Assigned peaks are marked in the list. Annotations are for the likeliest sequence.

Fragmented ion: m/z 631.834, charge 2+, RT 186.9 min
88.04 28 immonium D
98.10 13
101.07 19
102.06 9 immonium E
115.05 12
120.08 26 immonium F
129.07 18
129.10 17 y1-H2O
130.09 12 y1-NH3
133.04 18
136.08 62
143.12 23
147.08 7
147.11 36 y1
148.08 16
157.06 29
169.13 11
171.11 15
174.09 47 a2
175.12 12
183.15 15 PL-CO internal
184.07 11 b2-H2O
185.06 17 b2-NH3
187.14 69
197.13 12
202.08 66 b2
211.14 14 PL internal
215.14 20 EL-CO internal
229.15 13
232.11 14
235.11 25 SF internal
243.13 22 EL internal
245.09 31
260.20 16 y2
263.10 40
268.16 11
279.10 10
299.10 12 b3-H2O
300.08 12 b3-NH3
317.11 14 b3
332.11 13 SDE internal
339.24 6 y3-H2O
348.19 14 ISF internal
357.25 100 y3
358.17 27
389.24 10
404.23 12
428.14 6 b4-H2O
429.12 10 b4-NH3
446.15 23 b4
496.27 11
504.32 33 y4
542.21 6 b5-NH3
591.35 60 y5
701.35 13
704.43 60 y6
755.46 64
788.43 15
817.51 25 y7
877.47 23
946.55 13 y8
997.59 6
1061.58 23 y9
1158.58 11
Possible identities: {"NSDELISFPLK": "99%"}
PTMs: none
Explained intensity: 56%
Species: Homo sapiens
Stretches of unproven order: N1-S2

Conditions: Organism of origin: Homo sapiens. Fragmentation was carried out by HCD.